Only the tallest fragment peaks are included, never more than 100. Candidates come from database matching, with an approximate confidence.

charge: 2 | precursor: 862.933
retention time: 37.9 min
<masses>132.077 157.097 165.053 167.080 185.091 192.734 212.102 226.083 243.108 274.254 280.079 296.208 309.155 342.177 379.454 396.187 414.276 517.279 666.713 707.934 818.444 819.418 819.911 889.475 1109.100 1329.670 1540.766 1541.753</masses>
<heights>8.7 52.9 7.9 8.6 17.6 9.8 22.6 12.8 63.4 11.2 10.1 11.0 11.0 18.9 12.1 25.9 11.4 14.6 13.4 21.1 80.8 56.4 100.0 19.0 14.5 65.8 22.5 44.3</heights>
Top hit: SPPNPDN(deam)IAPGYSGPLK - highly likely
Modifications: deamidation on N7
Formula: C77H117N19O26
Calculated mass: 1723.8417 Da
Bonds covered: 6 of 16
Order not fixed by the main ion series: P3-N4, P5-I8, P10-S13, G14-K17
Labelled peaks: 157.097 = a2, 167.080 = b2-H2O, 185.091 = b2, 212.102 = int(PN), 309.155 = int(PPN), 396.187 = b4, 414.276 = y4, 818.444 = y8, 819.418 = y16 2+, 889.475 = y9, 1329.670 = y13, 1540.766 = y15

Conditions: Source species: Homo sapiens. Digestion was done with trypsin. The fragmentation method was HCD.